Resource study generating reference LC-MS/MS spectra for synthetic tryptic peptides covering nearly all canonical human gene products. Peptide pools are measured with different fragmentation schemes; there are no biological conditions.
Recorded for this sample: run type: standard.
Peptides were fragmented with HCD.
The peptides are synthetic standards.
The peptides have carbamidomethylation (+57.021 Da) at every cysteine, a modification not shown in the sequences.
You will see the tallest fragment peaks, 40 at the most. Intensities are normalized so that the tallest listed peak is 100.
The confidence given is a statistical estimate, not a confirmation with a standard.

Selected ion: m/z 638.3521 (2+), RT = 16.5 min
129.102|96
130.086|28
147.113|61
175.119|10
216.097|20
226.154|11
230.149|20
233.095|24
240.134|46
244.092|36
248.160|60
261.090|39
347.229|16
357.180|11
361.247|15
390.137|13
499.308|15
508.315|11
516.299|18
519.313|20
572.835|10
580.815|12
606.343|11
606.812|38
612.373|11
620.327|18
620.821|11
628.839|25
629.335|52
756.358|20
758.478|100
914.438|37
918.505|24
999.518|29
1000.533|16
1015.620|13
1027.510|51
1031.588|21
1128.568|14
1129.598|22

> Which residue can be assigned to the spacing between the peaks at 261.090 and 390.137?
The residue matching the gap of 129.047 is glutamate (E), residue mass 129.043.

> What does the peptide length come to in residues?
The peptide is 11 residues long.

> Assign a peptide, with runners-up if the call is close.
MEEKPSKVSLK (high, 99%)

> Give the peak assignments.
- 129.102: y1-H2O
- 130.086: y1-NH3
- 147.113: y1
- 233.095: a2
- 261.090: b2
- 347.229: y3
- 390.137: b3
- 499.308: y9-H2O++
- 508.315: y9++
- 572.835: y10++
- 612.373: PSKVSL internal
- 629.335: prec-H2O++
- 758.478: y7
- 1015.620: y9
- 1129.598: b10

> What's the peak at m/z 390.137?
m/z 390.137 is due to b3, that is, the first 3 residues (MEE), charge 1+.